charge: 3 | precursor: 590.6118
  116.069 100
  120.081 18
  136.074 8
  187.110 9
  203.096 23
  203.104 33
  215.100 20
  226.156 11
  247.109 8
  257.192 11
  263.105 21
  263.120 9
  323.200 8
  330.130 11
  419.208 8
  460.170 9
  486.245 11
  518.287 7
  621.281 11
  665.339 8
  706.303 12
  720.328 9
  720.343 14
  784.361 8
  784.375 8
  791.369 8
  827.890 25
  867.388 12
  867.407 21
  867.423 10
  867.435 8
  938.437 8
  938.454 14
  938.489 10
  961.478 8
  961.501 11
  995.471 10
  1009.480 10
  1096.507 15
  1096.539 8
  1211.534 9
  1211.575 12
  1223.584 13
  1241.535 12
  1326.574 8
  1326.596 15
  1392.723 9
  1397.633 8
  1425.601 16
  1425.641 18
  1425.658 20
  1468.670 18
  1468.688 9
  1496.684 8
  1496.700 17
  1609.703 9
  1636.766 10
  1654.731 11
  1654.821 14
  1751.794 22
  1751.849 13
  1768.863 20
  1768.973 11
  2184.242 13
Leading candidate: VDDTQFVRFDSDAASP, 0.99
Modified residues: none | Chemical formula: C76H112N20O29 | Matched intensity: 40% | Bond coverage: 10 of 15 | Measured neutral mass: 1768.814 Da | Order taken from the database: V1-D2, T4-Q5, V7-R8, F9-D10, S11-D12
Peak assignments: 116.069: y(1), 120.081: F immonium, 187.110: a(2), 203.104: y(2), 215.100: b(2), 330.130: b(3), 419.208: int. RFD, 460.170: int. DDTQ, 706.303: b(6), 784.361: b(14)++, 827.890: b(15)++, 961.478: b(8), 1211.575: y(11), 1223.584: b(10), 1397.633: a(12), 1425.641: b(12), 1468.670: a(13), 1496.684: b(13), 1636.766: b(15)-H2O, 1654.731: b(15)

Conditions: Taxon: Homo sapiens. Recorded for this sample: run type: fraction series; strain: IHW09023; material: HLA-homozygous B lymphoblastoid cells; medium: RPMI with 15% fetal bovine serum and sodium pyruvate; extract: HLA-DQ-bound peptides (SPVL3 antibody affinity eluate); fraction: RP-HPLC fraction 25. Protease: none. Measurements were performed with TripleTOF 5600 as the instrument.